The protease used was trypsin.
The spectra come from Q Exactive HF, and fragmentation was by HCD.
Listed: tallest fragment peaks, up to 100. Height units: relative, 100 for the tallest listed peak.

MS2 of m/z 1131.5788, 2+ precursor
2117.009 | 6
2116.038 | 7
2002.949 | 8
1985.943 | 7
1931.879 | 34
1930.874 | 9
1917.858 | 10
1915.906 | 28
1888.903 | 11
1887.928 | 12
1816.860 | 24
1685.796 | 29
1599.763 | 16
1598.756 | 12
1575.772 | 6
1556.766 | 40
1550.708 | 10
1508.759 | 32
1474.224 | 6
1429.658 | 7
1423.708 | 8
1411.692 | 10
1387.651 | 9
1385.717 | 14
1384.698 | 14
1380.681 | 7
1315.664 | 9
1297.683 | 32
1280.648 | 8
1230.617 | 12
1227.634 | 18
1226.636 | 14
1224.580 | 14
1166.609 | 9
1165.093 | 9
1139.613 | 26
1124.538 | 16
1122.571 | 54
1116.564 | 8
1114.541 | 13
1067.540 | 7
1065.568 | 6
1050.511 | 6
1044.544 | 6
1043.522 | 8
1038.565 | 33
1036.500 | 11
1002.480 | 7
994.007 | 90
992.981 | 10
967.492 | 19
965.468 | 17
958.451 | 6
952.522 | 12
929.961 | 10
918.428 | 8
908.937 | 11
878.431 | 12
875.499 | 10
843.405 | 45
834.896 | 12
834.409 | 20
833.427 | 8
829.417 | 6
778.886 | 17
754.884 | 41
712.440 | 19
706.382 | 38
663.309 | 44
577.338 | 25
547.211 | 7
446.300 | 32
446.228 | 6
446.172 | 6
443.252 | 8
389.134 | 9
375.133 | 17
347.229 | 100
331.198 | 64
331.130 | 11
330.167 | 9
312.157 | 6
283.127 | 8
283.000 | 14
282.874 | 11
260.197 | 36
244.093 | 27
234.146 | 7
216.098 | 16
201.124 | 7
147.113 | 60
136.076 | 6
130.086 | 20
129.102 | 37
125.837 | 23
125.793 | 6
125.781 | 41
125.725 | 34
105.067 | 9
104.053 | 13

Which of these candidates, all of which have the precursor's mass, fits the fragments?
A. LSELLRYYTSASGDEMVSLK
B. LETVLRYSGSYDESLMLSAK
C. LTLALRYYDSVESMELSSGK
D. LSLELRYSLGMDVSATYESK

A, sequence LSELLRYYTSASGDEMVSLK. Compare the matched b and y ions: 32 for A, 8 for B, 2 for C and 9 for D.

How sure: 90%
Annotated peaks:
imm M	104.053
y1-H2O	129.102
y1-NH3	130.086
imm Y	136.076
y1	147.113
b2	201.124
ASG internal	216.098
y2	260.197
b3-H2O	312.157
b3	330.167
y3	347.229
SGDE internal	389.134
b4	443.252
y4	446.300
y5	577.338
y6	706.382
b6	712.440
b14²⁺	778.886
b15-H2O²⁺	834.409
b15-NH3²⁺	834.896
b15²⁺	843.405
b7	875.499
y8	878.431
b16²⁺	908.937
b17²⁺	958.451
y9	965.468
b18-H2O²⁺	992.981
y10	1036.500
b8	1038.565
precursor-H2O²⁺	1122.571
b9	1139.613
y12	1224.580
b10	1226.636
b10 iso1	1227.634
b11-NH3	1280.648
b11	1297.683
b12	1384.698
y13	1387.651
b13-H2O	1423.708
y14	1550.708
b14	1556.766
b15	1685.796
b16	1816.860
a17	1887.928
b17	1915.906
b18-NH3	1985.943
b18	2002.949
b19	2116.038
Probable second peptide in the scan: NEMATSEAVMGLGDPRSTMLAYDASSIQYRK (3+, m/z 1131.54): b2 244.093, b3 375.133, b4 446.172, y8 952.522, y10 1230.617